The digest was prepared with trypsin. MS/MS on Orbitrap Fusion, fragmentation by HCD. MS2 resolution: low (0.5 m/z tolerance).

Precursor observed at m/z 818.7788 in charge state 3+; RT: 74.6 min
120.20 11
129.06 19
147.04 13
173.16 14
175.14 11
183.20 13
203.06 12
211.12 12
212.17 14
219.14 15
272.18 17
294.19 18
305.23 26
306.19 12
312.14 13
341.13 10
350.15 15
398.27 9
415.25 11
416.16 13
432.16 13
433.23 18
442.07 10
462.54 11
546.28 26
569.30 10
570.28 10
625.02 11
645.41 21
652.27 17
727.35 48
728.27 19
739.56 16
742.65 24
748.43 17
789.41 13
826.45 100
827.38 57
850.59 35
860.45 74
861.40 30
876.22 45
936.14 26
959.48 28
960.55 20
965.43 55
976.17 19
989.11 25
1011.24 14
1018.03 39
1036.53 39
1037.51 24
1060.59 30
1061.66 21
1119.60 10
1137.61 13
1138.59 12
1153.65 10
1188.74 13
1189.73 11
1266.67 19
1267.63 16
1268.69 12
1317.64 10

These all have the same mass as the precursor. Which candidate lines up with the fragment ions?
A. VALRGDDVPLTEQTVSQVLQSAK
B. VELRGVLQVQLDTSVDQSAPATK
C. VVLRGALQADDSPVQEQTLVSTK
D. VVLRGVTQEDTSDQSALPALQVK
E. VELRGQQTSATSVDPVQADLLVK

A - VALRGDDVPLTEQTVSQVLQSAK.

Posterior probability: 99%
Matched peaks:
b_8	826.45
y_8	860.45
b_8 isotope	827.38
b_7	727.35
b_10	1036.53
y_8 isotope	861.40
y_10	1060.59
y_9	959.48
y_3	305.23
y_5	546.28
b_10 isotope	1037.51
y_6	645.41
y_10 isotope	1061.66
y_9 isotope	960.55
b_7 isotope	728.27
y_1-H2O	129.06
b_12	1266.67
y_4	433.23
b_14++	748.43
b_14-H2O++	739.56
b_12 isotope	1267.63
y_4-NH3	416.16
y_11	1188.74
y_1	147.04
b_11	1137.61
y_4-H2O	415.25
y_11 isotope	1189.73
b_12-H2O++	625.02
b_11++	569.30
y_12	1317.64